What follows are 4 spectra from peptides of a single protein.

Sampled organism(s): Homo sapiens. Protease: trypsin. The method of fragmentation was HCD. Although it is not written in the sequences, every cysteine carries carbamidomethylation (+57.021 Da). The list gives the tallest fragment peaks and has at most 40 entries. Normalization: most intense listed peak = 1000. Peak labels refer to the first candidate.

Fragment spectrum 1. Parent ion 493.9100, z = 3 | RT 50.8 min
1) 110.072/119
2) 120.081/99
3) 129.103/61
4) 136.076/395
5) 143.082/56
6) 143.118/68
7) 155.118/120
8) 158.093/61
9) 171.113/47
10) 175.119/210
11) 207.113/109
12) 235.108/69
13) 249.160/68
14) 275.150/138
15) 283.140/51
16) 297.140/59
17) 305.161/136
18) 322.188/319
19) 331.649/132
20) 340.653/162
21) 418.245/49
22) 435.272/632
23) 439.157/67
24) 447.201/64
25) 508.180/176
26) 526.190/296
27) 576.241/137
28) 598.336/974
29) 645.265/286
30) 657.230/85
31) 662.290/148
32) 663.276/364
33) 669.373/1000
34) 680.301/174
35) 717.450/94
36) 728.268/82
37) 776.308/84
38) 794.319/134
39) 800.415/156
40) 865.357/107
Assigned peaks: imm H 110.072 | imm F 120.081 | imm Y 136.076 | y1-NH3 158.093 | y1 175.119 | internal AY-CO 207.113 | internal AY 235.108 | b2-H2O 275.150 | b5(2+) 297.140 | y2-NH3 305.161 | y2 322.188 | b6-H2O(2+) 331.649 | b6(2+) 340.653 | y3-NH3 418.245 | y3 435.272 | b4-NH3 447.201 | b5-NH3 576.241 | y4 598.336 | b6-H2O 662.290 | b6-NH3 663.276 | y5 669.373 | b6 680.301 | b7-NH3 794.319 | y6 800.415 | b8-NH3 865.357
Shortlist:
#1 (ac)-IHNGESMAYLFR (secure)

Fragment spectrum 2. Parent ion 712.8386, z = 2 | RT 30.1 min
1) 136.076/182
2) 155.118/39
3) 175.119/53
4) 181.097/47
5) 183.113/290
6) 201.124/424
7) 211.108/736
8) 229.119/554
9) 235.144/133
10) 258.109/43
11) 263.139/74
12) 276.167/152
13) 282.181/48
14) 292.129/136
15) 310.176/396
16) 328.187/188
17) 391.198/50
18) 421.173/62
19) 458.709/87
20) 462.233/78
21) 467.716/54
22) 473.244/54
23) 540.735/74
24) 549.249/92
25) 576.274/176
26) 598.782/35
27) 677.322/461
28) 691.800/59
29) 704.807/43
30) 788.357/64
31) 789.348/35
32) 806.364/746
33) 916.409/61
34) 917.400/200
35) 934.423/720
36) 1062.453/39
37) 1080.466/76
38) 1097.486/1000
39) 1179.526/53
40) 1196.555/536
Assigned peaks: imm Y 136.076 | y1 175.119 | a2 201.124 | b2-H2O 211.108 | b2 229.119 | internal VY-CO 235.144 | internal QE 258.109 | internal VY 263.139 | y2 276.167 | internal YQ 292.129 | b3-H2O 310.176 | b3 328.187 | internal VYQ 391.198 | internal YQE 421.173 | y8-H2O(2+) 458.709 | y4 462.233 | y8(2+) 467.716 | b4-H2O 473.244 | y9-NH3(2+) 540.735 | y9(2+) 549.249 | y5 576.274 | y10(2+) 598.782 | y6 677.322 | y7-H2O 788.357 | y7 806.364 | y8-H2O 916.409 | y8-NH3 917.400 | y8 934.423 | y9-NH3 1080.466 | y9 1097.486 | y10-NH3 1179.526 | y10 1196.555
Shortlist:
#1 (ac)-SVVYQETNGETR (secure)

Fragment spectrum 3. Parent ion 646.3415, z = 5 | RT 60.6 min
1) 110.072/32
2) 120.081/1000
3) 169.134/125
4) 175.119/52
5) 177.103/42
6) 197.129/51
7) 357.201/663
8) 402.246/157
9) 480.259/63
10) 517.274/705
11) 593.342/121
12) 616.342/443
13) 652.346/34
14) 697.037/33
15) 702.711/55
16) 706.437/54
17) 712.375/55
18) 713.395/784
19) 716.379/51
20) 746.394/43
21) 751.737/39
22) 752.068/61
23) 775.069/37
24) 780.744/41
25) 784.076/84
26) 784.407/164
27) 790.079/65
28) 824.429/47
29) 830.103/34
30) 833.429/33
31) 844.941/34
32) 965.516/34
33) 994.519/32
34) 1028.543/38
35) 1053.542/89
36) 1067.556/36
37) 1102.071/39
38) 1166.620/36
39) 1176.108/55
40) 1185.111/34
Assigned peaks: imm H 110.072 | imm F 120.081 | internal PV-CO 169.134 | y1 175.119 | internal PV 197.129 | y6(2+) 357.201 | y3 402.246 | b5 480.259 | y4 517.274 | b6 593.342 | y5 616.342 | b12(2+) 652.346 | y6 713.395 | b13(2+) 716.379 | b21(3+) 790.079 | b15(2+) 844.941 | b17(2+) 965.516 | b10 1053.542 | b19(2+) 1067.556 | b11 1166.620 | b21-NH3(2+) 1176.108
Shortlist:
#1 AGLTHIITMDLHQKEIQGFFSFPVDNLR (secure)

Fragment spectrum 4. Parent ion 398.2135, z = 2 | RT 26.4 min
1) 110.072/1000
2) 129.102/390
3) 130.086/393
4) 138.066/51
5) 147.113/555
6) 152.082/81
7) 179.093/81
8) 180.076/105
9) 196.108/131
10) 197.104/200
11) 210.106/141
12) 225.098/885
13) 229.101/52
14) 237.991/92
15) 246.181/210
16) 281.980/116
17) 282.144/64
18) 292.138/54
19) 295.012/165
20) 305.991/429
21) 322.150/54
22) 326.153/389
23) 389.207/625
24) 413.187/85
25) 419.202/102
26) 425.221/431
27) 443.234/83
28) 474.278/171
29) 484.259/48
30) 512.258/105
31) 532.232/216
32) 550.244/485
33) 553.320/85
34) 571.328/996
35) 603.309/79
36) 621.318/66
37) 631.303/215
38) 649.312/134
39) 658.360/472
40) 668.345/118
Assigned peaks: imm H 110.072 | y1-H2O 129.102 | y1-NH3 130.086 | y1 147.113 | a2 197.104 | b4(2+) 210.106 | b2 225.098 | internal PM 229.101 | y2 246.181 | internal SPP 282.144 | b3 322.150 | internal PPM 326.153 | parent-H2O(2+) 389.207 | internal SPPM 413.187 | b4 419.202 | internal PPMV 425.221 | y4 474.278 | b5-H2O 532.232 | b5 550.244 | y5 571.328 | a6 621.318 | b6-H2O 631.303 | b6 649.312 | y6 658.360
Shortlist:
#1 HSPPMVK (secure)

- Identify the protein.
  Phosphoribosyl pyrophosphate synthase-associated protein 1 (PRPSAP1, Q14558).

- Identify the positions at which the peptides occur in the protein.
  SVVYQETNGETR (37-48), AGLTHIITMDLHQKEIQGFFSFPVDNLR (125-152), HSPPMVK (214-220), IHNGESMAYLFR (339-350).

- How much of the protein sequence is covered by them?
  They cover 59 of 356 residues (17%).